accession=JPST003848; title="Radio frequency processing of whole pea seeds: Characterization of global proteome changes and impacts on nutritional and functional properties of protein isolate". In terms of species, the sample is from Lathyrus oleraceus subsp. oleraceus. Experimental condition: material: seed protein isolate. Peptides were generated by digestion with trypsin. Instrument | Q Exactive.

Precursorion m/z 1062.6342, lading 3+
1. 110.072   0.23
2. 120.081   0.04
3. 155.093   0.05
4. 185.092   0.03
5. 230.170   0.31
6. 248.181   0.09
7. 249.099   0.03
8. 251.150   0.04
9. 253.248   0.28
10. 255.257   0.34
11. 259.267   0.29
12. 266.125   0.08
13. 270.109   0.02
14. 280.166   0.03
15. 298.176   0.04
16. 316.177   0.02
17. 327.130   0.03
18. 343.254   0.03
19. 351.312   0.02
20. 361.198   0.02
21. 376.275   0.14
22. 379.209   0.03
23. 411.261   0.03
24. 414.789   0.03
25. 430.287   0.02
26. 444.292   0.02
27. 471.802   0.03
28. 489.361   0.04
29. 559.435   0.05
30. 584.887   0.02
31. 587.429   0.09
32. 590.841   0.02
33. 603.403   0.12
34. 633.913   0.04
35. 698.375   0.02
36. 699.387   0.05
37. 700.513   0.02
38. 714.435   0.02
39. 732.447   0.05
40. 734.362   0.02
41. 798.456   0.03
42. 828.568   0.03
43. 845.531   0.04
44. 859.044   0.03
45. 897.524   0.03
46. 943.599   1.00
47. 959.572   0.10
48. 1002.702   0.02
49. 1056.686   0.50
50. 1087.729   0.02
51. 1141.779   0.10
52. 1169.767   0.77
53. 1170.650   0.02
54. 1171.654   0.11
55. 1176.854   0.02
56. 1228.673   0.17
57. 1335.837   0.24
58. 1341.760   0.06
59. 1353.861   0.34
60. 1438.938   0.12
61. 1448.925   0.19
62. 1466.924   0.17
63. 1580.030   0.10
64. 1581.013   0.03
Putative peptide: [TMT6plex]-K[TMT6plex]LQDILPSIIHQLGPDNLENLK[TMT6plex] 99%
Modifications: a TMT 6/10/11-plex tag on the N-terminus, a TMT 6/10/11-plex tag on K1 and a TMT 6/10/11-plex tag on K22 | Formula: C136[13C]12H248N33[15N]3O40 | Mass error: +0.5 ppm | Explained intensity: 78% | Bond coverage: 20 of 21 | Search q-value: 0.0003
Fragment ions:
943.599  b4
1169.767  b6
1056.686  b5
1353.861  b8
230.170  intact tag
1335.837  b8-H2O
110.072  imm. H
1448.925  b9-H2O
1466.924  b9
1228.673  y9
376.275  y1
603.403  y3
1438.938  a9
1171.654  y8
1141.779  a6
959.572  y6
1580.030  b10
587.429  b1
266.125  int HQ
1341.760  y10
732.447  y4
559.435  a1
251.150  int IH
845.531  y5
489.361  y2
633.913  b7++
298.176  int LPS
859.044  b11++
379.209  int IHQ
828.568  b3
280.166  int LPS-H2O
327.130  int PDN
414.789  b3++
185.092  int PS
411.261  int ILPS
270.109  int GPD
714.435  y4-H2O
700.513  b2